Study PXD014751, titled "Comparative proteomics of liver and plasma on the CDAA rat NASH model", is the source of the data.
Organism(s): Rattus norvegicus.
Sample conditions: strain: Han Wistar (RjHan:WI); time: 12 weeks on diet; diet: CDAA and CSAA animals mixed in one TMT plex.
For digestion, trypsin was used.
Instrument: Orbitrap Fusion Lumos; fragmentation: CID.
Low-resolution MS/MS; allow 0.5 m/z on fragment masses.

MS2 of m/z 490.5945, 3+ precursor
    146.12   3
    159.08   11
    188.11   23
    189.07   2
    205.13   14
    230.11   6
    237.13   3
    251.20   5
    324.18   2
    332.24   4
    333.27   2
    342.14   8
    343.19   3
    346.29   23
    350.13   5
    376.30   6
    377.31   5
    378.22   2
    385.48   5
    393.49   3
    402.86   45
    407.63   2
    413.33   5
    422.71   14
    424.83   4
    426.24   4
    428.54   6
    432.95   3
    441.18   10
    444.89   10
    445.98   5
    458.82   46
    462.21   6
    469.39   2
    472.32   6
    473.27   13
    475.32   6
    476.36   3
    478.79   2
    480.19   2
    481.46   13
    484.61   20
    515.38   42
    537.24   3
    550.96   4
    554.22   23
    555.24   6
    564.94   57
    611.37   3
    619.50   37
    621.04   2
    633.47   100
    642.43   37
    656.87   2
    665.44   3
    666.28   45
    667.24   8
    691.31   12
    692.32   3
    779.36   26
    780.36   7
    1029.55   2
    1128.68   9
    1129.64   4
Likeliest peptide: (+229.16)-YSGELHLVHW
Certainty: confident
Modifications: a TMT 6/10/11-plex tag on the N-terminus
Formula: C67[13C]4H101N16[15N]O17
Theoretical neutral mass: 1468.7666 Da
Mass error: -3.3 ppm
Bond coverage: 8 of 9
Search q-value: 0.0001
Protein: Carbonic anhydrase 1 (Ca1, B0BNN3)
Taxon: Rattus norvegicus
Peptide ends: one end was not made by the enzyme
Order not shown by the fragments: Y1-S2
Ion assignments:
    146.12   3 ?
    159.08   11 immonium W
    188.11   23 ?
    189.07   2 ?
    205.13   14 y1
    230.11   6 ?
    237.13   3 ?
    251.20   5 ?
    324.18   2 y2-H2O
    332.24   4 ?
    333.27   2 ?
    342.14   8 y2
    343.19   3 ?
    346.29   23 y5²⁺
    350.13   5 ?
    376.30   6 ?
    377.31   5 ?
    378.22   2 ?
    385.48   5 ?
    393.49   3 ?
    402.86   45 y6²⁺
    407.63   2 ?
    413.33   5 ?
    422.71   14 b9³⁺
    424.83   4 ?
    426.24   4 ?
    428.54   6 ?
    432.95   3 ?
    441.18   10 y3
    444.89   10 ?
    445.98   5 ?
    458.82   46 b6²⁺
    462.21   6 b2-H2O
    469.39   2 ?
    472.32   6 ?
    473.27   13 ?
    475.32   6 ?
    476.36   3 ?
    478.79   2 ?
    480.19   2 b2
    481.46   13 ?
    484.61   20 precursor-H2O³⁺
    515.38   42 b7²⁺
    537.24   3 b3
    550.96   4 ?
    554.22   23 y4
    555.24   6 y4 13C
    564.94   57 b8²⁺
    611.37   3 ?
    619.50   37 ?
    621.04   2 ?
    633.47   100 b9²⁺
    642.43   37 ?
    656.87   2 ?
    665.44   3 ?
    666.28   45 b4
    667.24   8 b4 13C
    691.31   12 y5
    692.32   3 y5 13C
    779.36   26 b5
    780.36   7 b5 13C
    1029.55   2 b7
    1128.68   9 b8
    1129.64   4 b8 13C